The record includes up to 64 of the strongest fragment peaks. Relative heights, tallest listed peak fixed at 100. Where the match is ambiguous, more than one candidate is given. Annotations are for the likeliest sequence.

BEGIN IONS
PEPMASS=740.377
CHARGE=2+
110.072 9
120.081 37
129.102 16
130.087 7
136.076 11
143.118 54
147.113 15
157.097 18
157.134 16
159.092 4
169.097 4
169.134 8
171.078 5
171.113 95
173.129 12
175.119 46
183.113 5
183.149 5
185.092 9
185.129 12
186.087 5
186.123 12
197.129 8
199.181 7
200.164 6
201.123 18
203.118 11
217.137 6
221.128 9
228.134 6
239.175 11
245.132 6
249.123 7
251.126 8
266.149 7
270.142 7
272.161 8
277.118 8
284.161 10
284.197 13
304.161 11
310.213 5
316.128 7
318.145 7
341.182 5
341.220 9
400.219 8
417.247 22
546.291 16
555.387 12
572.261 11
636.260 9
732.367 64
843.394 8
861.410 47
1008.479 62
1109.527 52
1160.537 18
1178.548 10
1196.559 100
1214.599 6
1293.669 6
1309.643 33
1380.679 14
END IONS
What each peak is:
175.119	y1+ +R
304.161	y2+ +E
417.247	y3+ +I
546.291	y4+ +E
732.367	y5+ +W
861.410	y6+ +E
1008.479	y7+ +F
1109.527	y8+ +T
1196.559	y9+ +S
1309.643	y10+ +L
1380.679	y11+ +A
171.113	b2+ +VA
284.197	b3+ +L
400.219	y3-NH3+
843.394	y6-H2O+
1178.548	y9-H2O+
143.118	a2+
157.134	int. AL-CO
173.129	int. LS-CO
183.113	int. LS-H2O
185.129	int. AL
201.123	int. LS
221.128	int. TF-CO
249.123	int. TF
272.161	int. ALS
277.118	int. FE
316.128	int. EW
120.081	immonium F
159.092	immonium W
Assignment: VALSTFEWEIER
Probability: 99%
PTMs: none
Monoisotopic mass: 1478.7405 Da
Explained intensity: 72%
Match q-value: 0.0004
Measured neutral mass: 1478.739 Da

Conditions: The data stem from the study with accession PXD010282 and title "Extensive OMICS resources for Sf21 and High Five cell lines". Species in the dataset: Spodoptera frugiperda and Trichoplusia ni. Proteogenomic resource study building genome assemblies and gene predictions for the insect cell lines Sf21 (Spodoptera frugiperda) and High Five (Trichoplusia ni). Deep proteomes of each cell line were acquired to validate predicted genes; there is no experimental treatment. Sample conditions: strain: Sf21; material: cells; extract: tryptic peptides, high pH reversed-phase prefractionated; method: MaxQuant Andromeda peak list, HCD FTMS. Digested with trypsin. Processing: isotope clusters collapsed and converted to charge 1; other peaks left as measured.